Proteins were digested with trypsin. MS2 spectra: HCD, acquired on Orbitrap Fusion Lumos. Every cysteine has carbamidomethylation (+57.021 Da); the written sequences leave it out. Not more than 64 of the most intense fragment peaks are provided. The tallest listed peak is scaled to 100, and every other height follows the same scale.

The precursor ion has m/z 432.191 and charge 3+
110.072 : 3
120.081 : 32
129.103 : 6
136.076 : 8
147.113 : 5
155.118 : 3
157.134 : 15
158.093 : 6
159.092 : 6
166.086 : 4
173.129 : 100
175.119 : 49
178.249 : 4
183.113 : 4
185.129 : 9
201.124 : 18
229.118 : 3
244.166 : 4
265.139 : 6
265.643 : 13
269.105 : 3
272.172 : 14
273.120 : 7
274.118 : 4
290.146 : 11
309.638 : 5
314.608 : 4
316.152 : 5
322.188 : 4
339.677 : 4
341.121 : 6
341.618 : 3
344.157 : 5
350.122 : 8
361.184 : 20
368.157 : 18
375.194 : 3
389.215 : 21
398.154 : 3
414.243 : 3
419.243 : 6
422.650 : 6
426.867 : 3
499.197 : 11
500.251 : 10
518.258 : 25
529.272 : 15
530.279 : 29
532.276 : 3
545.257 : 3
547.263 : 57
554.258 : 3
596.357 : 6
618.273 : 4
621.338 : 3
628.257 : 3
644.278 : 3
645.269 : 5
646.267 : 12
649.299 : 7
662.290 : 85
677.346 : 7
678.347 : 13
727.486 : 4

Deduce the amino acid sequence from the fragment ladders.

The precursor ion at m/z 432.191 carries charge 3+, so its neutral mass is 1293.551 Da.

For the y series, read from the C-terminus and start from water plus a proton (19.018):
y1 175.119: +156.101 = R
y2 290.146: +115.027 = D
y3 389.215: +99.069 = V
y4 518.258: +129.043 = perhaps E
y5 649.299: +131.041 = M
What remains between the final y ion and the whole peptide (MH+)? 645.26 = residues not identified by this step

b fragments, read from the N-terminus, starting with one proton (1.007):
b(n) 368.157: +367.150 = residues not identified by this step
b(n) 499.197: +131.040 = M
b(n) 646.267: +147.070 = F

Together the steps give (367.150 Da)MFM(129.043 Da)VDR, with each open stretch written as its mass.

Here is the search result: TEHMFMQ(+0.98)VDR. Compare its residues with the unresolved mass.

367.150 Da is TEH, whose residues add up to 367.149.
129.043 Da is Q(+0.98), whose residues add up to 129.043.
Its calculated mass is 1293.548 Da, and the precursor gives 1293.551.

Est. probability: 99%
Labelled peaks: y1+ +R (175.119); y2+ +D (290.146); y3+ +V (389.215); y4+ +Q(+0.98) (518.258); y5+ +M (649.299); b3+ +TEH (368.157); b4+ +M (499.197); b5+ +F (646.267); y1-NH3+ (158.093); y2-NH3+ (273.120); y4-H2O+ (500.251); b5-H2O+ (628.257); a5+ (618.273); immonium H (110.072); immonium F (120.081)